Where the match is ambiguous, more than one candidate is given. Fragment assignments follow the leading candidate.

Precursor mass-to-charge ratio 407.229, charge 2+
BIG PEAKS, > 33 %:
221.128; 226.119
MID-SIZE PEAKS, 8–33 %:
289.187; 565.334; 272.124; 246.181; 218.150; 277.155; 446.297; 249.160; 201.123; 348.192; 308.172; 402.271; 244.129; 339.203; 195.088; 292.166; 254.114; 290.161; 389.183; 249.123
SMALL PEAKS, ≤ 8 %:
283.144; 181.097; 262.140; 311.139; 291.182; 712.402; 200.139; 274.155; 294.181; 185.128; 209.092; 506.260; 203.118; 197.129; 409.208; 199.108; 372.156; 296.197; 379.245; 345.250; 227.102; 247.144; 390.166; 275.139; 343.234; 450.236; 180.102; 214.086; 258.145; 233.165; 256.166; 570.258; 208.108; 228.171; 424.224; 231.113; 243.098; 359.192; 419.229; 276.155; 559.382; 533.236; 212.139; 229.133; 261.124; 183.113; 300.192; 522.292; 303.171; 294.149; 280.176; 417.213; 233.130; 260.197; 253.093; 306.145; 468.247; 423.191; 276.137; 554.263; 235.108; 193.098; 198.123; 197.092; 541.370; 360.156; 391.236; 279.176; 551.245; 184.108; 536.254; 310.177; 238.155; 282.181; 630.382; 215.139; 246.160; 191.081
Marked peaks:
ion	m/z
y2+ +AK	218.150
y3+ +A	289.187
y4+ +L	402.271
y5+ +Y	565.334
y6+ +F	712.402
b2+ +TF	249.123
y2-H2O+	200.139
y2-NH3+	201.123
y6-NH3++	348.192
b2-H2O+	231.113
a2+	221.128
internal LAA	256.166
internal YLAA	419.229
internal FYL	424.224
Ranked matches:
1. TFYLAAK, probability 99%
Modifications: none | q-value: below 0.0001 | Species: Chlorobaculum tepidum | Observed mass: 812.443 Da

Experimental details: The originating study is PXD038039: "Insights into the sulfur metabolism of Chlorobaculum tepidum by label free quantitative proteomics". Source organism: Chlorobaculum tepidum TLS. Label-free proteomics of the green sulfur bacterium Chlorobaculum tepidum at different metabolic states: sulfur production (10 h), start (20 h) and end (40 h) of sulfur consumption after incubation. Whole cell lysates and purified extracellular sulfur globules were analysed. Sample conditions: material: whole cell lysate; time: 20 hours post incubation. Protease for the digest: trypsin. Frag. method: HCD.